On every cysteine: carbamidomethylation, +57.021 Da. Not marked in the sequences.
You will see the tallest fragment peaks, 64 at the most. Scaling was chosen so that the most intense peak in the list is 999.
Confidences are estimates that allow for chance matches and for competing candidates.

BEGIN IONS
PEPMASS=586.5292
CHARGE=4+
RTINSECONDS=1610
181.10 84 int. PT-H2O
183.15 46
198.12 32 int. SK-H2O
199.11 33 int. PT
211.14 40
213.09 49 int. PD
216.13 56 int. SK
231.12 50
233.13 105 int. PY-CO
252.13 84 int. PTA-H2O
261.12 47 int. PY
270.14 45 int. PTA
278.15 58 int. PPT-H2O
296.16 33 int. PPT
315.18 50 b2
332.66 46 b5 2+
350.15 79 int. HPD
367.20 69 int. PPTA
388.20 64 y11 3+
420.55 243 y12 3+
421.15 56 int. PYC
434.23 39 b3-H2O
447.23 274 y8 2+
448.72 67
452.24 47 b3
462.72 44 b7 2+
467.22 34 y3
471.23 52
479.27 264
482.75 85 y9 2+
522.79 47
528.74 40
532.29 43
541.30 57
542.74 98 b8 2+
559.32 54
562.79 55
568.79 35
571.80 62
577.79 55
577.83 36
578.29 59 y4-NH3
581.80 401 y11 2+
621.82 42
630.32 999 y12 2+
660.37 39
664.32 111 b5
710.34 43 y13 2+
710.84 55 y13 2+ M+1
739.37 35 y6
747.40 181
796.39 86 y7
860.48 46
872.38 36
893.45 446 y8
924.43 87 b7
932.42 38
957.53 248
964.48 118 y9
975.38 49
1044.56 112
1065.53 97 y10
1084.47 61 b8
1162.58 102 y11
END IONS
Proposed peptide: WKHPDPYCPPTAPGGSKYER
Estimated confidence: 99%
Other possibilities: none in contention
Matched intensity: 72%; Bonds covered: 12 of 19; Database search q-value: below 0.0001; Species: Chaetomium thermophilum; Observed mass: 2342.088 Da; Stretches of unproven order: W1-K2, P4-D5, P6-Y7, G15-K17, Y18-R20

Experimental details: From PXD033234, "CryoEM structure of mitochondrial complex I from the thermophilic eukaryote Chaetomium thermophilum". This sample is of Thermochaetoides thermophila origin. Sample details: material: purified mitochondrial complex I. The digesting enzyme was trypsin. Acquisition details: instrument Orbitrap Fusion Lumos, fragmentation HCD.